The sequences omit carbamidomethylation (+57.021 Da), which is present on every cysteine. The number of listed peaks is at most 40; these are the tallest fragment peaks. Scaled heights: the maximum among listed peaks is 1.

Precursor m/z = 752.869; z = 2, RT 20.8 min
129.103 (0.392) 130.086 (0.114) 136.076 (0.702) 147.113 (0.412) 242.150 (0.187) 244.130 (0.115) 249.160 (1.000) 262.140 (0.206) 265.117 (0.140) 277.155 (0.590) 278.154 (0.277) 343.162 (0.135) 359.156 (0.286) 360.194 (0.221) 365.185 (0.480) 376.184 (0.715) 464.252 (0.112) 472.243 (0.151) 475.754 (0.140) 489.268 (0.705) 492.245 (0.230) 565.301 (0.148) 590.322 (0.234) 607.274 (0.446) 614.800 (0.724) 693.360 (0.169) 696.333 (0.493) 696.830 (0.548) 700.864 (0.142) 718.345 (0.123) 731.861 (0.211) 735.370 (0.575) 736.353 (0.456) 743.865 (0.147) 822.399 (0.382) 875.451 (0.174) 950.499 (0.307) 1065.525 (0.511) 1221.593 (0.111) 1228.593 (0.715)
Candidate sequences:
#1 LYYDKEQTVSMK - 99%
Monoisotopic mass: 1503.7279 Da
Share of listed intensity explained: 63%
Bond coverage: 11 of 11
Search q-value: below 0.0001
Source protein: Carbonic anhydrase 4 (CA4, P22748)
Location: 256-267
Organism: Homo sapiens
Stretches of unproven order: none
Explained peaks: 129.103 (y1-H2O+), 130.086 (y1-NH3+), 136.076 (Y immonium), 147.113 (y1+), 244.130 (int DK), 249.160 (a2+), 277.155 (b2+), 278.154 (y2+), 359.156 (int EQT), 365.185 (y3+), 464.252 (y4+), 475.754 (y8++), 565.301 (y5+), 614.800 (y10++), 693.360 (y6+), 696.333 (y11++), 696.830 (y11++ iso1), 743.865 (prec-H2O++), 822.399 (y7+), 950.499 (y8+), 1065.525 (y9+), 1228.593 (y10+)

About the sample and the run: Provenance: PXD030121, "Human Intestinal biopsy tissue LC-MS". Material from Homo sapiens was analysed. Sample details: material: colon biopsy tissue; clinical group: severe ulcerative colitis; treatment: none (no infliximab history). Digest: trypsin. The mass spectrometer used was Orbitrap Exploris 480, with HCD as the fragmentation method.